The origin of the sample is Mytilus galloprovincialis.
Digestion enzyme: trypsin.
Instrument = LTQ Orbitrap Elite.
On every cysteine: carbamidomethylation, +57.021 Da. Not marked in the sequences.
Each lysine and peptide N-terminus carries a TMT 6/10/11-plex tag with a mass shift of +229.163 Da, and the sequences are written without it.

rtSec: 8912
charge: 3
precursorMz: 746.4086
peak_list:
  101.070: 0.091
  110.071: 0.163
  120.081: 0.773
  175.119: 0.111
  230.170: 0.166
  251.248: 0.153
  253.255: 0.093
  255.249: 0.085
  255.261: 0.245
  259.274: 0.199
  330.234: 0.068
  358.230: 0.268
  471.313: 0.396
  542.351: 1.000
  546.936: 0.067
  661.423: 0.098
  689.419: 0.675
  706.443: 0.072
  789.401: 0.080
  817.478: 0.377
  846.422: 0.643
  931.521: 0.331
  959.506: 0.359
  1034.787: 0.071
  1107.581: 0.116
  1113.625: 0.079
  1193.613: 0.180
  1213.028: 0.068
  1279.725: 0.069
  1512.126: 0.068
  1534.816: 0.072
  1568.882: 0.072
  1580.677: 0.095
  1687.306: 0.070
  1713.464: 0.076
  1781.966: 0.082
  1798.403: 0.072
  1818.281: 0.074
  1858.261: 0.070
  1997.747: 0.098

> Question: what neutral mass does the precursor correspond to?
It comes to 2236.204 Da, via (m/z − 1.00728) × 3.

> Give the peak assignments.
175.119: y1+
789.401: y7+
846.422: y8+
959.506: y9+
1193.613: y11+
358.230: b1+
471.313: b2+
542.351: b3+
689.419: b4+
817.478: b5+
931.521: b6+
1113.625: b8-H2O+
330.234: a1+
661.423: a4+
101.070: imm. Q
110.071: imm. H
120.081: imm. F
230.170: cleaved tag

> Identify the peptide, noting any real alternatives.
* QLAFQNLSFLGAGTHTFR: near certain, 99%

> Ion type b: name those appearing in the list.
b1, b2, b3, b4, b5 and b6.